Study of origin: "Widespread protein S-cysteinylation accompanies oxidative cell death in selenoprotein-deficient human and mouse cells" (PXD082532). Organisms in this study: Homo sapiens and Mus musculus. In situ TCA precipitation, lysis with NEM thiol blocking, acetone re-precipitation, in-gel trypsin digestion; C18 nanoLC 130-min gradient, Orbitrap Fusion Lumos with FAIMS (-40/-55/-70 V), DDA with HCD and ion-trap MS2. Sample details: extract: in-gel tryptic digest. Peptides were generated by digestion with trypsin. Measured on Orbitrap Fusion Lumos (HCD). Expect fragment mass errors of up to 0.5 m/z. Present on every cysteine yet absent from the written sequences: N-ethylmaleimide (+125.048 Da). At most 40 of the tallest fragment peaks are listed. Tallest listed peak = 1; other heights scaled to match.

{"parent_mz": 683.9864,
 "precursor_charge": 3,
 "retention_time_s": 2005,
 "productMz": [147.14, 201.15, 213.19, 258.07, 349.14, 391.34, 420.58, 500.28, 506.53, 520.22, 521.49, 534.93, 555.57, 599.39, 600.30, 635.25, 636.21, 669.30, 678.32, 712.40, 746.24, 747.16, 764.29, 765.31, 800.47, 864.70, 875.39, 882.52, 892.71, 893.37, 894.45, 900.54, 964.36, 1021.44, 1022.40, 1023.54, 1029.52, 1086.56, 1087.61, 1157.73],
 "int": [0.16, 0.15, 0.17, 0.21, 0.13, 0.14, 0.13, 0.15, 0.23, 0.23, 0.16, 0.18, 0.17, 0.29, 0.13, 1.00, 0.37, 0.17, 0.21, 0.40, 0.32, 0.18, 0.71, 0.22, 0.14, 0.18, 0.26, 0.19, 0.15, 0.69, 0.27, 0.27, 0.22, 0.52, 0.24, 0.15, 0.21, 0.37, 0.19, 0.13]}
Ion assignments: y1 147.14 | y3 349.14 | y5 520.22 | y6 635.25 | y7 764.29 | y8 893.37 | y9 964.36 | y10 1021.44 | b4 500.28 | b5 599.39 | b6 712.40 | b8 900.54 | b9 1029.52 | b10 1086.56 | b11 1157.73 | y7-H2O 746.24 | y8-H2O 875.39 | b8-H2O 882.52 | b10-H2O++ 534.93 | parent-H2O+++ 678.32 | b5 isotope 600.30 | y6 isotope 636.21 | y7-H2O isotope 747.16 | y7 isotope 765.31 | y8 isotope 894.45 | y10 isotope 1022.40 | b10 isotope 1087.61
What it could be:
- KLEEVLSTEGAEEN(+0.98)GNSDK 85%
- KLEEVLSTEGAEENGN(+0.98)SDK 15%
These differ only in where the modification sits.
PTMs: deamidation on N14
Chemical formula: C83H136N22O38
Share of listed intensity explained: 79%
Residues the ladder does not order: K1-E4, S7-T8, G15-N16, S17-D18